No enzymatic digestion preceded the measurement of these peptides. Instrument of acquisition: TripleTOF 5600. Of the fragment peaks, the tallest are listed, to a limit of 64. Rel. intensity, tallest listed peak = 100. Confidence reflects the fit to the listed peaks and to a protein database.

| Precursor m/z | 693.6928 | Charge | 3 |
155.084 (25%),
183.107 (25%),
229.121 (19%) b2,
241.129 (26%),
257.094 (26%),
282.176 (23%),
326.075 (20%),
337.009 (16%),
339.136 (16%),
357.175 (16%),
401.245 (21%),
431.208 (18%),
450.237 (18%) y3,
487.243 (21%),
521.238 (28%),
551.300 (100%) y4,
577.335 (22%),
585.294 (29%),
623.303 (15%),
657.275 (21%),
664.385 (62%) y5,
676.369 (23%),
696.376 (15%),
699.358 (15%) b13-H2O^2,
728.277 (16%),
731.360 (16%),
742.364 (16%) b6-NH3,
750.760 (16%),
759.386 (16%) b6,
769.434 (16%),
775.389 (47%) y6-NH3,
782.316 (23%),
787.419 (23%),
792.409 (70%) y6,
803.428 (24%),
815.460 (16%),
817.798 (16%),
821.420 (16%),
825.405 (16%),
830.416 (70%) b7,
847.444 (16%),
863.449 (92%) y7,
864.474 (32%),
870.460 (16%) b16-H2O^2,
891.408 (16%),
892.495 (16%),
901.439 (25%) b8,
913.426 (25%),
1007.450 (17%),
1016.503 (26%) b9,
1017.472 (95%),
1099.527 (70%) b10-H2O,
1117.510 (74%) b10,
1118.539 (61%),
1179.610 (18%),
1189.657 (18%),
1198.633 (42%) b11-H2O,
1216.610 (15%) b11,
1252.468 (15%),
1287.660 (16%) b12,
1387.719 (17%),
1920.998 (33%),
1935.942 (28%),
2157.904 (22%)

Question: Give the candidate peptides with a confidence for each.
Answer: DLRSWTAADTVAQITQRF - confident, 99%

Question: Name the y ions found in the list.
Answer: y3, y4, y5, y6 and y7.

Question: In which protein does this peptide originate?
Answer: HLA class I histocompatibility antigen, alpha chain F (HLA-F, P30511), residues 150 to 167.

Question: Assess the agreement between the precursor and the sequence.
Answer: The error is +1.0 ppm, given a calculated m/z of 693.6921.

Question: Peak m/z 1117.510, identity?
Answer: m/z 1117.510 is labelled b10, which refers to the first 10 residues (DLRSWTAADT), charge 1+.